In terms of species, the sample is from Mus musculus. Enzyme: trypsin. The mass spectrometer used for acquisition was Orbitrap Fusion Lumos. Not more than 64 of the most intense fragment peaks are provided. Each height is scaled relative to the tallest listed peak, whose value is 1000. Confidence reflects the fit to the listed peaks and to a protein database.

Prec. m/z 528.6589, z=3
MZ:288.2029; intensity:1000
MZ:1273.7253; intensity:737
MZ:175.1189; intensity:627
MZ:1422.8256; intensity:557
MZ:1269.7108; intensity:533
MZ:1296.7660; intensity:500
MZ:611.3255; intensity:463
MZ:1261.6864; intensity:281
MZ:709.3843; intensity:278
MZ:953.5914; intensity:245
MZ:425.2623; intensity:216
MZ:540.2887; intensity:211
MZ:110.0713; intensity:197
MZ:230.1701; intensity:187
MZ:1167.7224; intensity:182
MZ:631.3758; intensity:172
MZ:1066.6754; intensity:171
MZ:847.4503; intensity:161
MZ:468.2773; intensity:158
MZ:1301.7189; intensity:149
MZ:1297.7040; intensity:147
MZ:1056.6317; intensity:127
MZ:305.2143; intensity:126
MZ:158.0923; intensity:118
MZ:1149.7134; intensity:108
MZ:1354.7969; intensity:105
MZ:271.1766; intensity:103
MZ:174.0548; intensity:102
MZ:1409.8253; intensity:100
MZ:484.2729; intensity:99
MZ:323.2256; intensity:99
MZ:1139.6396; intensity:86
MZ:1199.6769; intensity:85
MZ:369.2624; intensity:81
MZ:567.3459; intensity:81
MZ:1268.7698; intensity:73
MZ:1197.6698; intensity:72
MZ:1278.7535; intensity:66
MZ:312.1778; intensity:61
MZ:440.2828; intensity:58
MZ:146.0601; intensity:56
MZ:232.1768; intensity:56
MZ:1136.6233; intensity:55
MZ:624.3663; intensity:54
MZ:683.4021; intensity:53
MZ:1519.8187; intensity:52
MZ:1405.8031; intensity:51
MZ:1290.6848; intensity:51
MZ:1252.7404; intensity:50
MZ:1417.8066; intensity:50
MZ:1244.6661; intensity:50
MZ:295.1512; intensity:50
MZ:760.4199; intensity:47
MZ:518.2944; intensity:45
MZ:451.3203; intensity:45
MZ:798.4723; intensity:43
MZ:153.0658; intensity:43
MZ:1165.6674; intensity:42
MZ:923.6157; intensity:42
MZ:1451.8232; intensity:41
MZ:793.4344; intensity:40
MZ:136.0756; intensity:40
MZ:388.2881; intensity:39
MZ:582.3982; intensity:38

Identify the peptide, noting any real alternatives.
(tmtpro)-K(tmtpro)SEITELR 99%

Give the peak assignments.
m/z 158.0923: y1-NH3
m/z 175.1189: y1
m/z 271.1766: y2-NH3
m/z 288.2029: y2
m/z 305.2143: intact tag
m/z 369.2624: b1++
m/z 518.2944: y4
m/z 631.3758: y5
m/z 760.4199: y6
m/z 847.4503: y7
m/z 953.5914: b3
m/z 1066.6754: b4
m/z 1149.7134: b5-H2O
m/z 1167.7224: b5
m/z 1268.7698: a6
m/z 1278.7535: b6-H2O
m/z 1296.7660: b6

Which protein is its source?
Keratin, type I cytoskeletal 10 (Krt10, P02535), residues 360 to 367; number of other genes with the same peptide: 1.

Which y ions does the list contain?
y1, y2, y4, y5, y6 and y7.

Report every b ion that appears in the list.
b1, b3, b4, b5 and b6.